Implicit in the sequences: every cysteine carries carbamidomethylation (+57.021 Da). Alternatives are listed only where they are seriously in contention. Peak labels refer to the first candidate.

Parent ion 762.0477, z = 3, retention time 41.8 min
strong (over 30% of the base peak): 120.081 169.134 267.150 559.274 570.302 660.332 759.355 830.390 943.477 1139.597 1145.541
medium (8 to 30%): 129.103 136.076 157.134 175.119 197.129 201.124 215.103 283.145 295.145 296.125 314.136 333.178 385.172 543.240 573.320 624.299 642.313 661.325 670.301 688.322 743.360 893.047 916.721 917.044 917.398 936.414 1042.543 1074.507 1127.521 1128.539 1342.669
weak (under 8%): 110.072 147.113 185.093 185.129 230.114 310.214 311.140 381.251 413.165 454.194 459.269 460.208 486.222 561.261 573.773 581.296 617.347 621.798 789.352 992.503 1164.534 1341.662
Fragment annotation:
147.113: y1 +K
333.178: y3 +AD
559.274: y5 +PE
688.322: y6 +E
759.355: y7 +A
830.390: y8 +A
943.477: y9 +L
1042.543: y10 +V
1139.597: y11 +P
570.302: y11 2+
230.114: b3 +TGA
460.208: b5 +TE
561.261: b6 +T
660.332: b7 +V
1074.507: b11
1145.541: b12 +A
1341.662: b14 +PV
129.103: y1-H2O
670.301: y6-H2O
543.240: b6-H2O
642.313: b7-H2O
743.360: b8-H2O
1127.521: b12-H2O
157.134: int LA-CO
169.134: int PV-CO
185.093: int PS
185.129: int LA
197.129: int PV
201.124: int TV
296.125: int PSE-H2O
310.214: int PVL
314.136: int PSE
381.251: int APVL
385.172: int PSEA
413.165: int PEAD
581.296: int PSEAPV
Proposed peptide: TGATETVTPSEAPVLAAEPEADK [99%]
Calculated mass: 2283.1118 Da
Mass error: +4.1 ppm
Protein match: Thioredoxin domain-containing protein 5 (TXNDC5, Q8NBS9)
Organism: Homo sapiens
Neutral mass: 2283.121 Da

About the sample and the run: Species sampled: Homo sapiens. Acquired with HCD fragmentation.